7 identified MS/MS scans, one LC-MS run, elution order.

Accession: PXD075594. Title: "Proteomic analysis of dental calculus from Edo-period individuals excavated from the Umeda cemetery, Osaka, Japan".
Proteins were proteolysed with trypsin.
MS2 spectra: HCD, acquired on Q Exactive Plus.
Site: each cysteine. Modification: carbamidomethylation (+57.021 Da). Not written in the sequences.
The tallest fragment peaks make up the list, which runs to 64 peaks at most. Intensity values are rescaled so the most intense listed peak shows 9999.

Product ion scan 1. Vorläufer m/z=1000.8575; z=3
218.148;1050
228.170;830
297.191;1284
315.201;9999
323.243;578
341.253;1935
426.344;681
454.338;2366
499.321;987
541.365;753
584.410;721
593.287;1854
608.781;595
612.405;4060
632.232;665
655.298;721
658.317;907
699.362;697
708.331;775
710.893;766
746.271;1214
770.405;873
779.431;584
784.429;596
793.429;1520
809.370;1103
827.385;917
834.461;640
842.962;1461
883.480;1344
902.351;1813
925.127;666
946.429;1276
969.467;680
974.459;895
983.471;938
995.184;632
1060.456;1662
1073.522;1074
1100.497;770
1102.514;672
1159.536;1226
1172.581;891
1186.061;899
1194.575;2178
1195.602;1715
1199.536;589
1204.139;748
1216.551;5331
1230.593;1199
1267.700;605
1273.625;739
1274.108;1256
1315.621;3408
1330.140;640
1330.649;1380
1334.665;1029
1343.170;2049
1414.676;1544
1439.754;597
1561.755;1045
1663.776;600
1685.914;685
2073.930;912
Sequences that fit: {"KVIISAPAKNEDATFVVGVNHTDYDPAK as its M+1 isotope": "near certain, 99%"}
Chemical formula: C134H211N35O43 | Matched intensity: 77% | Bonds covered: 17 of 27 | Residues whose order the peaks leave open: K1-V2, P7-T14, Y24-D25, A27-K28
Assignments: 218.15 -> y2, 228.17 -> b2, 297.19 -> y3-H2O, 315.20 -> y3, 323.24 -> b3-H2O, 341.25 -> b3, 426.34 -> a4, 454.34 -> b4, 541.37 -> b5, 584.41 -> a6, 593.29 -> y5, 608.78 -> y11++, 612.41 -> b6, 655.30 -> PAKNED internal, 658.32 -> y12++, 708.33 -> y6, 710.89 -> b14-H2O++, 784.43 -> b15-H2O++, 793.43 -> b15++, 809.37 -> y7, 834.46 -> b16-NH3++, 842.96 -> b16++, 883.48 -> b17-H2O++, 946.43 -> y8, 1060.46 -> y9, 1159.54 -> y10, 1186.06 -> y22-NH3++, 1194.58 -> y22++, 1195.60 -> b23-NH3++, 1199.54 -> y11-NH3, 1204.14 -> b23++, 1216.55 -> y11, 1273.63 -> y24++, 1315.62 -> y12, 1330.14 -> y25++, 1330.65 -> y25++ isotope, 1334.67 -> b25-NH3++, 1343.17 -> b25++, 1414.68 -> y13, 1561.76 -> y14, 2073.93 -> y19-H2O

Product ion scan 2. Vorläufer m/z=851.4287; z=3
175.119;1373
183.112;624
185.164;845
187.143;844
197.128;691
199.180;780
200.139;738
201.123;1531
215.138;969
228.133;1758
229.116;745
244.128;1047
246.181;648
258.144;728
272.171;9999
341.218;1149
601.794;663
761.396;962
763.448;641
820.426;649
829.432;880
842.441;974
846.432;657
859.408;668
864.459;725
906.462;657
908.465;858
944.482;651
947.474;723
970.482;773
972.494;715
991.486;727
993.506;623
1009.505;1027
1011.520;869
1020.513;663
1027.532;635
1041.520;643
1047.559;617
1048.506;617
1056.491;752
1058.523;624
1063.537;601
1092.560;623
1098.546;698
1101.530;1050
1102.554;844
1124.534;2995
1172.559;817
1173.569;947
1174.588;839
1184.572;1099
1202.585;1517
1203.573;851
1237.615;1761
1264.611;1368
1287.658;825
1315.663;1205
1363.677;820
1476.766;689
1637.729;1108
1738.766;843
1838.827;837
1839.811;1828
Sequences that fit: {"MSQLERNIETIIN[Deamidated]TFHQYSVK": "near certain, 99%"}
Chemical formula: C112H178N30O36S | Error: -3.8 ppm | Matched intensity: 26% | Bonds covered: 11 of 20 | Residues whose order the peaks leave open: M1-N7, H16-S19
Assignments: 246.18 -> y2, 601.79 -> b10++, 761.40 -> y6, 859.41 -> b7, 908.47 -> y7, 972.49 -> b8, 991.49 -> y8-H2O, 1009.51 -> y8, 1101.53 -> b9, 1124.53 -> y9, 1174.59 -> a10, 1184.57 -> b10-H2O, 1202.59 -> b10, 1203.57 -> b20++, 1237.62 -> y10, 1315.66 -> b11

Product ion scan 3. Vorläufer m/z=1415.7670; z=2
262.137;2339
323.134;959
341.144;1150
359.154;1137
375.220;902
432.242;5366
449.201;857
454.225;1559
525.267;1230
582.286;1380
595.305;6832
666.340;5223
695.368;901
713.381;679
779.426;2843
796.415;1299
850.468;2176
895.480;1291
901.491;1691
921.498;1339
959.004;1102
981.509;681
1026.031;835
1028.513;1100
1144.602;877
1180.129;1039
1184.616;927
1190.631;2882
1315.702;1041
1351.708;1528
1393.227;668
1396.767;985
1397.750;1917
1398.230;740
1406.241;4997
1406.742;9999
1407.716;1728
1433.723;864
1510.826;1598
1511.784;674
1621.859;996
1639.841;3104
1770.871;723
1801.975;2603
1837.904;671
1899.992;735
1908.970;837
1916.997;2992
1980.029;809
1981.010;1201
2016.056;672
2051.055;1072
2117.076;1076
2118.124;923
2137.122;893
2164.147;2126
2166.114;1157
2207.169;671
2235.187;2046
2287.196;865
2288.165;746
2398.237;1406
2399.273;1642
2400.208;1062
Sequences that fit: {"EAGTIAGLTVDRIVNEPTAAALAYGLDK as its M+1 isotope": "very likely, 90%"}
Chemical formula: C124H205N33O42 | Matched intensity: 81% | Bonds covered: 18 of 27 | Residues whose order the peaks leave open: E1-T4, I5-A6, G7-L8, I13-V14, P17-A19, D27-K28
Assignments: 262.14 -> y2, 341.14 -> b4-H2O, 359.15 -> b4, 375.22 -> y3, 432.24 -> y4, 449.20 -> YGLD internal, 454.23 -> b5-H2O, 525.27 -> b6-H2O, 582.29 -> b7-H2O, 595.31 -> y5, 666.34 -> y6, 695.37 -> b8-H2O, 713.38 -> b8, 779.43 -> y7, 796.42 -> b9-H2O, 850.47 -> y8, 895.48 -> b10-H2O, 901.49 -> y17++, 921.50 -> y9, 959.00 -> y18++, 981.51 -> b20-H2O++, 1026.03 -> b21++, 1028.51 -> b11, 1184.62 -> b12, 1190.63 -> y12, 1396.77 -> b14, 1406.24 -> prec-H2O++, 1406.74 -> prec-NH3++, 1433.72 -> y14, 1510.83 -> b15, 1621.86 -> b16-H2O, 1639.84 -> b16, 1801.98 -> y17, 1899.99 -> y18-NH3, 1908.97 -> b19, 1917.00 -> y18, 1980.03 -> b20, 2016.06 -> y19, 2051.06 -> b21, 2117.08 -> y20, 2164.15 -> b22, 2235.19 -> b23, 2287.20 -> y22, 2398.24 -> b24

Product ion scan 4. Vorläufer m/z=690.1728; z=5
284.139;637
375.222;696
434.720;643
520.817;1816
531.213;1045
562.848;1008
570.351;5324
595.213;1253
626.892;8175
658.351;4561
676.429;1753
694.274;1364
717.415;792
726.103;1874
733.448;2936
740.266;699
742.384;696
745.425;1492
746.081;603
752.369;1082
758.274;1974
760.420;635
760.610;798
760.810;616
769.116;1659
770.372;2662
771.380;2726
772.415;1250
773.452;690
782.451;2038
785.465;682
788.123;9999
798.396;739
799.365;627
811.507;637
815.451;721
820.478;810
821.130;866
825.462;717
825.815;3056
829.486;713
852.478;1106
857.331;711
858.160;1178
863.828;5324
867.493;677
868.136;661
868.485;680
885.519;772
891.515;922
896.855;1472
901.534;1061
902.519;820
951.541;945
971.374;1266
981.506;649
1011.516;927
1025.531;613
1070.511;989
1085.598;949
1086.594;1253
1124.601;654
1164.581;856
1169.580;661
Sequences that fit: {"AGM[Oxidation]DGFYVNLGEALRDVGVNVLVVRPGQVRTK as its M+1 isotope": "very likely, 85%", "another sequence or form": "long shot, 15%"}
Chemical formula: C151H249N45O45S | Matched intensity: 51% | Bonds covered: 13 of 31 | Residues whose order the peaks leave open: A1-F6, A13-V19, V24-R25, P26-K32
Assignments: 520.82 -> y9++, 531.21 -> b6-CH4SO, 570.35 -> y10++, 595.21 -> b6, 626.89 -> y11++, 676.43 -> y12++, 694.27 -> b7-CH4SO, 726.10 -> y20+++, 733.45 -> y13++, 740.27 -> b7-H2O, 758.27 -> b7, 769.12 -> y21+++, 785.47 -> y7, 788.12 -> y22+++, 825.82 -> y23+++, 863.83 -> y24+++, 896.86 -> y25+++

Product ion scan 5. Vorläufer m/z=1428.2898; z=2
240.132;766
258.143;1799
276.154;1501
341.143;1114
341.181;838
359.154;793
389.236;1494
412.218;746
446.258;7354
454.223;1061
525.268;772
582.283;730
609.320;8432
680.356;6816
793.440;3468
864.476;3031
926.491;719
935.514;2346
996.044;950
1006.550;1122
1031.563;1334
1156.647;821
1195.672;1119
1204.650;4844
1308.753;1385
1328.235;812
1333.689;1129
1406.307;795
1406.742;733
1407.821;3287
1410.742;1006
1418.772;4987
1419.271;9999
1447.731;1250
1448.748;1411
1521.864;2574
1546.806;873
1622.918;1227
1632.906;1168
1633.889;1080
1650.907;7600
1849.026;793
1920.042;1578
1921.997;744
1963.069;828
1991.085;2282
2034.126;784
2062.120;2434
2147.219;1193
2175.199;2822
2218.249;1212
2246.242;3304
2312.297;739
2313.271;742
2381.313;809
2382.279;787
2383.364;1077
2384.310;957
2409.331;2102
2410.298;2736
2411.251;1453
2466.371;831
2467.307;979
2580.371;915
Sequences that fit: {"EAGTIAGLNVLRIVNEPTAAALAYGLEK as its M+1 isotope": "near certain, 99%"}
Chemical formula: C127H212N34O40 | Matched intensity: 83% | Bonds covered: 17 of 27 | Residues whose order the peaks leave open: E1-T4, I5-A6, G7-V10, L11-R12, P17-T18, E27-K28
Assignments: 258.14 -> y2-H2O, 276.15 -> y2, 341.14 -> b4-H2O, 341.18 -> PTAA internal, 359.15 -> b4, 389.24 -> y3, 412.22 -> PTAAA internal, 446.26 -> y4, 454.22 -> b5-H2O, 525.27 -> b6-H2O, 582.28 -> b7-H2O, 609.32 -> y5, 680.36 -> y6, 793.44 -> y7, 864.48 -> y8, 926.49 -> b10, 935.51 -> y9, 996.04 -> b20++, 1006.55 -> y10, 1031.56 -> b21++, 1156.65 -> y22++, 1195.67 -> b12, 1204.65 -> y12, 1308.75 -> b13, 1333.69 -> y13, 1407.82 -> b14, 1418.77 -> prec-H2O++, 1419.27 -> prec-NH3++, 1447.73 -> y14, 1521.86 -> b15, 1546.81 -> y15, 1622.92 -> a16, 1632.91 -> b16-H2O, 1633.89 -> b16-NH3, 1650.91 -> b16, 1920.04 -> b19, 1991.09 -> b20, 2034.13 -> a21, 2062.12 -> b21, 2147.22 -> a22, 2175.20 -> b22, 2218.25 -> a23, 2246.24 -> b23, 2312.30 -> y22

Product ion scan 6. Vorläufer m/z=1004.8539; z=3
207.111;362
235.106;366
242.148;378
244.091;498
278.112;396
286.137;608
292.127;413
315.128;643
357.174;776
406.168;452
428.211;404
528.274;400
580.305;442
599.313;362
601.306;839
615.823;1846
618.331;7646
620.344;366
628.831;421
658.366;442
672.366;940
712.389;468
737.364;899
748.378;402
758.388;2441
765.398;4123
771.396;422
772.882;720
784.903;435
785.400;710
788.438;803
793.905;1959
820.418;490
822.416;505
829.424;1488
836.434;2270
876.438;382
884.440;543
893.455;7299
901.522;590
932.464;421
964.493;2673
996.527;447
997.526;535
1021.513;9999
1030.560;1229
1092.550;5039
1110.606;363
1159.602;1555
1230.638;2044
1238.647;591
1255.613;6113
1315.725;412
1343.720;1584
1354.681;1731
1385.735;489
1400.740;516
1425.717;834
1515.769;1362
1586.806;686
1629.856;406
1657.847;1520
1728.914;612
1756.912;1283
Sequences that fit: {"YNQLLRIEEALGDAAVYAGAGAFPRFQA as its M+1 isotope": "near certain, 99%"}
Chemical formula: C137H207N37O40 | Matched intensity: 90% | Bonds covered: 20 of 27 | Residues whose order the peaks leave open: Y1-N2, L4-R6, P24-A28
Assignments: 207.11 -> YA-CO internal, 235.11 -> YA internal, 242.15 -> QL internal, 244.09 -> GDA internal, 278.11 -> b2, 286.14 -> LGD internal, 292.13 -> YAG internal, 315.13 -> GDAA internal, 357.17 -> ALGD internal, 406.17 -> b3, 528.27 -> RIEE internal, 580.31 -> b9++, 601.31 -> y5-NH3, 615.82 -> b10++, 618.33 -> y5, 672.37 -> b11++, 748.38 -> y6-NH3, 758.39 -> b13++, 765.40 -> y6, 784.90 -> b14-H2O++, 785.40 -> b14-NH3++, 788.44 -> b6, 793.91 -> b14++, 820.42 -> b15-H2O++, 829.42 -> b15++, 836.43 -> y7, 876.44 -> y8-NH3, 893.46 -> y8, 901.52 -> b7, 964.49 -> y9, 1021.51 -> y10, 1030.56 -> b8, 1092.55 -> y11, 1159.60 -> b9, 1230.64 -> b10, 1255.61 -> y12, 1315.73 -> a11, 1343.72 -> b11, 1354.68 -> y13, 1400.74 -> b12, 1425.72 -> y14, 1515.77 -> b13, 1586.81 -> b14, 1629.86 -> a15, 1657.85 -> b15, 1728.91 -> a16, 1756.91 -> b16

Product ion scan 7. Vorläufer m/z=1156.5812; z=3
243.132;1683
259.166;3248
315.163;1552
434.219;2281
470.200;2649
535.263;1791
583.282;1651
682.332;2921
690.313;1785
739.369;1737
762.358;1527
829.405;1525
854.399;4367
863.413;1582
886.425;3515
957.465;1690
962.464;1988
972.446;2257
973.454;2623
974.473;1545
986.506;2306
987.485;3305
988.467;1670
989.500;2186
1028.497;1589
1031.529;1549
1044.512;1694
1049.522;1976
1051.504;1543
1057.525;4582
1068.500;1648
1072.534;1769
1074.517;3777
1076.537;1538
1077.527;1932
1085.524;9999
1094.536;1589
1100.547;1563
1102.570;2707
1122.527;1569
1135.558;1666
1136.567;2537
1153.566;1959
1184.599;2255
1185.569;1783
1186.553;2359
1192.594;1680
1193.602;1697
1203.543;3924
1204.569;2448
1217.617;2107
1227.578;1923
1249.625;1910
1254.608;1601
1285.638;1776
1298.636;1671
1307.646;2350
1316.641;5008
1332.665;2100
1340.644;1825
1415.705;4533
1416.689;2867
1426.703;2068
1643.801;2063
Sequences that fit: {"AFAERDPANLPWGELGVDIVIESTGFFTDATK as its M+1 isotope": "very likely, 90%"}
Chemical formula: C158H236N38O50 | Matched intensity: 44% | Bonds covered: 15 of 31 | Residues whose order the peaks leave open: A1-D6, A8-N9, P11-V17, D18-I19, D29-K32
Assignments: 434.22 -> y4, 470.20 -> PWGE internal, 535.26 -> y5, 583.28 -> b11-NH3++, 682.33 -> y6, 690.31 -> b6, 829.41 -> y7, 854.40 -> b16-NH3++, 863.41 -> y16-NH3++, 886.43 -> y8, 972.45 -> b9, 973.45 -> b9 isotope, 987.49 -> y9, 1068.50 -> b10-NH3, 1074.52 -> y10, 1085.52 -> b10, 1203.54 -> y11, 1298.64 -> y12-H2O, 1316.64 -> y12, 1340.64 -> y25++, 1415.71 -> y13, 1643.80 -> y15